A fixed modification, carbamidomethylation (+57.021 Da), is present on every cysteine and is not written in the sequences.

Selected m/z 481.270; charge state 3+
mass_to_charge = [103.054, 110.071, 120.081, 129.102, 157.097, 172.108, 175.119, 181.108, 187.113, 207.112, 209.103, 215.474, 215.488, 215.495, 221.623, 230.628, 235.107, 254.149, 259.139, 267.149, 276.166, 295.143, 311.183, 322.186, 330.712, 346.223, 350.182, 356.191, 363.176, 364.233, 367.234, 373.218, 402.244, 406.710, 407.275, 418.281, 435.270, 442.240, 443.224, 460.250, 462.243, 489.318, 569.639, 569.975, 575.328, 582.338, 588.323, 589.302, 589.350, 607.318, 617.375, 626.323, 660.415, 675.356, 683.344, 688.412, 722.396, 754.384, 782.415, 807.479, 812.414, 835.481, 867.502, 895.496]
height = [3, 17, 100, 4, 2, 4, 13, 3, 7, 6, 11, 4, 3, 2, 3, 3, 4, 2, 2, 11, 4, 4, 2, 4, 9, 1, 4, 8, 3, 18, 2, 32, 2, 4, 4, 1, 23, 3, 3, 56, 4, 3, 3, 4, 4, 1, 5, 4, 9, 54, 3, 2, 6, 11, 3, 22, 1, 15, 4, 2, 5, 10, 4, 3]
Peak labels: {"Imm-F": 120.081, "y_4": 460.250, "y_5": 607.318, "y_3": 373.218, "b_4": 435.270, "b_7": 688.412, "b_3": 364.233, "Imm-H": 110.071, "y_6": 754.384, "y_1": 175.119, "HA internal": 209.103, "FF-CO internal": 267.149, "b_8": 835.481, "y_3-NH3": 356.191, "y_3++": 187.113, "FS-CO internal": 207.112, "a_7": 660.415, "FS internal": 235.107, "a_4": 407.275, "LHA internal": 322.186, "GV-CO internal": 129.102, "FF internal": 295.143, "y_2": 276.166, "y_5-H2O": 589.302, "y_4-NH3": 443.224, "HAPG internal": 363.176, "y_4-H2O++": 221.623, "y_4++": 230.628, "y_4-H2O": 442.240, "HA-CO internal": 181.108, "GV internal": 157.097, "PGV internal": 254.149, "y_2-NH3": 259.139, "b_3-H2O": 346.223}
Suggested sequence: LLHAPGVFFSPTR
How sure: 0.99
Matched intensity: 81%
Bond coverage: 8 of 12

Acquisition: The sample: organism: microbial mat metagenome (Epsilon- and Gammaproteobacteria); material: filamentous microbial biofilm; setting: shallow-water marine gas vent, about 3 m depth; extract: total protein, Laemmli buffer and urea, in-gel trypsin digest; method: label-free nanoLC-MS/MS, C18, Q Exactive HF, data-dependent acquisition. Enzyme used for proteolysis: trypsin.